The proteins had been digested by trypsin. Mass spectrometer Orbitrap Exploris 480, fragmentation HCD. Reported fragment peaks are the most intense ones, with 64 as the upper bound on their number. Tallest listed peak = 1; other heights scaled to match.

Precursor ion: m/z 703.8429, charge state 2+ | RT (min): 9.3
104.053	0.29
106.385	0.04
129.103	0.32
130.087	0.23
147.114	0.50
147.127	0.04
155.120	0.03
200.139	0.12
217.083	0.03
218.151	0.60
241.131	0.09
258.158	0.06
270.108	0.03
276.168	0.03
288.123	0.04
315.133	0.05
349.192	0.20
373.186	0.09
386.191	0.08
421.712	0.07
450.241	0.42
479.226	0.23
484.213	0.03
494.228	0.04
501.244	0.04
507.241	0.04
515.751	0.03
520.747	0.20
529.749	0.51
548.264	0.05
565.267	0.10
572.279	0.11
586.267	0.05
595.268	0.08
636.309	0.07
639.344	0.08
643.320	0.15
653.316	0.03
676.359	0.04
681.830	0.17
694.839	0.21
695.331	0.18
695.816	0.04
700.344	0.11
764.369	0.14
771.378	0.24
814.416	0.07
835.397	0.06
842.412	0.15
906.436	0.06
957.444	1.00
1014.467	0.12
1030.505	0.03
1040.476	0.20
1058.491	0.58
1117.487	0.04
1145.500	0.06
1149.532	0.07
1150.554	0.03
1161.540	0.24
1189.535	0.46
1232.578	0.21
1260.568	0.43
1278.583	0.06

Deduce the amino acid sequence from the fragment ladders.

The precursor has m/z 703.8429 and charge 2+, which gives a neutral mass of 1405.671 Da.

y series (read from the C-terminus; start 19.018, water plus a proton):
y1 147.114: +128.096 = K
y2 218.151: +71.037 = A
y3 349.192: +131.041 = M
y4 450.241: +101.049 = T
y5 565.267: +115.026 = D
y6 636.309: +71.042 = A
y? 764.369: +128.060 = a mass that would fit Q, or A + G
y? 835.397: +71.028 = A
y? 906.436: +71.039 = A
y? 1149.532: +243.096 = a mass that would fit D + Q, or E + N, or G + W
MH+ exceeds the last y ion by 257.15, corresponding to a mass that would fit E + K, or R + T

b ladder from the N-terminus, baseline proton = 1.007:
b2 258.158: +257.151 = a mass that would fit E + K, or R + T
b3 373.186: +115.028 = D
b4 501.244: +128.058 = Q
b5 572.279: +71.035 = A
b6 643.320: +71.041 = A
b7 700.344: +57.024 = G
b8 771.378: +71.034 = A
b9 842.412: +71.034 = A
b10 957.444: +115.032 = D
b11 1058.491: +101.047 = T
b12 1189.535: +131.044 = M
b13 1260.568: +71.033 = A
Last b ion to MH+ minus water: 128.10 = K

The steps fix [gap 257.151]DQAAGAADTMAK, where a mass stands for residues that they leave open.

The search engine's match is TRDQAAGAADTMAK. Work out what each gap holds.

257.151 = TR (calculated 257.149)
Peptide mass: 1405.662 Da (calculated).

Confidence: 0.99
Assignments: imm M = 104.053, y1-H2O = 129.103, y1-NH3 = 130.087, y1 = 147.114, y2-H2O = 200.139, internal-DT = 217.083, y2 = 218.151, b2-NH3 = 241.131, b2 = 258.158, internal-ADT-H2O = 270.108, internal-ADT = 288.123, internal-DQA = 315.133, y3 = 349.192, b3 = 373.186, b8²⁺ = 386.191, b9²⁺ = 421.712, y4 = 450.241, b10²⁺ = 479.226, b4-NH3 = 484.213, b4 = 501.244, b11-H2O²⁺ = 520.747, b11²⁺ = 529.749, y5 = 565.267, b5 = 572.279, b12-H2O²⁺ = 586.267, b12²⁺ = 595.268, y6 = 636.309, b6 = 643.320, y13²⁺ = 653.316, prec-H2O²⁺ = 694.839, prec-NH3²⁺ = 695.331, b7 = 700.344, y8 = 764.369, b8 = 771.378, a9 = 814.416, y9 = 835.397, b9 = 842.412, y10 = 906.436, b10 = 957.444, b11-H2O = 1040.476, b11 = 1058.491, y12 = 1149.532, a12 = 1161.540, b12 = 1189.535, a13 = 1232.578, b13 = 1260.568